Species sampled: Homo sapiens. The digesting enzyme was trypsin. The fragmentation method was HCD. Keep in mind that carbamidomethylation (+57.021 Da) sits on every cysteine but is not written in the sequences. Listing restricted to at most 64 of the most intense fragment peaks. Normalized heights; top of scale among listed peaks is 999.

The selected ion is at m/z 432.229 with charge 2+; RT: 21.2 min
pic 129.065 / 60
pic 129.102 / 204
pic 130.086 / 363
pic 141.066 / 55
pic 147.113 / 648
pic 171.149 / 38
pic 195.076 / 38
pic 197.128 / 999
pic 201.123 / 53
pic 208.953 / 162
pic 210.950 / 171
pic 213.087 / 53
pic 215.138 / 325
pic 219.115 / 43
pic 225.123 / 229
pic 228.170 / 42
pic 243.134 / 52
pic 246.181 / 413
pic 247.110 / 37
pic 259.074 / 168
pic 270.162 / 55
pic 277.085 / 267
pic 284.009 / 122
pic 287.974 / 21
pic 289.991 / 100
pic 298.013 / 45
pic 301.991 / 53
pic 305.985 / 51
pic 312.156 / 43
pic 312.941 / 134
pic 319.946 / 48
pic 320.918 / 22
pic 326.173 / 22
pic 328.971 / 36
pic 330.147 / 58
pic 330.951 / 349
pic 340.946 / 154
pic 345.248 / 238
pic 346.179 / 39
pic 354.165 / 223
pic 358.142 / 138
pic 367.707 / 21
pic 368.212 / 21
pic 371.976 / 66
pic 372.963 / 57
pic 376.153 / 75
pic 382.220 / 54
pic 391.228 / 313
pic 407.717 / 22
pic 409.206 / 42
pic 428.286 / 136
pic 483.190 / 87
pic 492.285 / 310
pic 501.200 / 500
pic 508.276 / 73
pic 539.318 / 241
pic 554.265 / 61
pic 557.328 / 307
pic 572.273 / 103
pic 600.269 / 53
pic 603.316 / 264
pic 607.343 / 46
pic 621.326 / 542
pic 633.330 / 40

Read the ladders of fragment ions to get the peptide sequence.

Precursor m/z 432.229, charge 2+, neutral mass 862.443 Da.

The y ions, taken from the C-terminus, build up from water plus a proton (19.018):
y1 147.113: +128.095 = K
y2 246.181: +99.068 = V
y3 345.248: +99.067 = V
y4 492.285: +147.037 = M(+15.99)
y5 621.326: +129.041 = E
Beyond the last y ion, up to the whole peptide (MH+): 242.12 = possibly E + L/I, or K + N

Together the steps give <gap 242.12>EM[+15.9949]VVK, with each open stretch written as its mass.

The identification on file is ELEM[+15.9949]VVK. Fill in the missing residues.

The gap of 242.12 is EL, calculated 242.127.
Its calculated mass is 862.447 Da, and the precursor gives 862.443.

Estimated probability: 99%
Fragment assignments: 129.10 (y1-H2O), 130.09 (y1-NH3), 147.11 (y1), 215.14 (a2), 219.12 (internal M[+15.9949]V-CO), 225.12 (b2-H2O), 228.17 (y2-H2O), 243.13 (b2), 246.18 (y2), 247.11 (internal M[+15.9949]V), 259.07 (internal EM[+15.9949]-H2O), 277.09 (internal EM[+15.9949]), 345.25 (y3), 346.18 (internal M[+15.9949]VV), 354.17 (b3-H2O), 358.14 (internal EM[+15.9949]V-H2O), 367.71 (y6^2), 376.15 (internal EM[+15.9949]V), 428.29 (y4-CH4SO), 492.29 (y4), 501.20 (b4-H2O), 557.33 (y5-CH4SO), 600.27 (b5-H2O), 603.32 (y5-H2O), 621.33 (y5)